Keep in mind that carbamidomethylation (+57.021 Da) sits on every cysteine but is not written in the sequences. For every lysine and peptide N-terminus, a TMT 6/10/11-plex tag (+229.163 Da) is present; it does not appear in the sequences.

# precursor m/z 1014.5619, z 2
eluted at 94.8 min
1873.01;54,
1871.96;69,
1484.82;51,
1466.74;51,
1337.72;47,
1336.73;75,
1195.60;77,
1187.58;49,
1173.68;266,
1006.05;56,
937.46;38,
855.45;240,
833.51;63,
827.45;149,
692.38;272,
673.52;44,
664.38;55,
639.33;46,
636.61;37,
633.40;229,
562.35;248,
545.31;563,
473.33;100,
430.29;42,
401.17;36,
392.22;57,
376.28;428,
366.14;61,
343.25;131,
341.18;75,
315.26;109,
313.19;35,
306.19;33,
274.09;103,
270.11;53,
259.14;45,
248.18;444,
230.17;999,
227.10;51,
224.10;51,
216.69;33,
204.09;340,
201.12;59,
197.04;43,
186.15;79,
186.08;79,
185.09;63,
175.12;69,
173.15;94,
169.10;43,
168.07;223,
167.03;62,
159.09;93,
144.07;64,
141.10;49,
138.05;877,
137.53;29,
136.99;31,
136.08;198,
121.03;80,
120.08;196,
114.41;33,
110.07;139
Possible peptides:
#1 ISDFYPSGVTVAWK 99%
Mods: only the fixed ones
Calculated monoisotopic mass: 2027.1134 Da
Error: -2.0 ppm
Backbone bonds with an ion: 9 of 13
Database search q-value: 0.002
Precursor neutral mass: 2027.109 Da
Specificity: one end was not made by the enzyme
Fragment matches: 120.08: Imm-F, 136.08: Imm-Y, 159.09: Imm-W, 230.17: intact tag, 315.26: a1, 341.18: int(PSGV), 343.25: b1, 376.28: y1, 430.29: b2, 545.31: b3, 562.35: y2, 633.40: y3, 664.38: a4, 692.38: b4, 827.45: a5, 833.51: y5, 855.45: b5, 1006.05: p-NH3^2, 1173.68: y9, 1336.73: y10

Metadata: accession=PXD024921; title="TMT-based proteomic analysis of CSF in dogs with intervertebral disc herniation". The sample is from Canis lupus familiaris. Conditions of this sample: material: cerebrospinal fluid; multiplexed groups: intervertebral disc herniation and healthy control, with pooled internal standard. Enzymatic digestion was performed using trypsin. MS/MS acquired on Q Exactive Plus.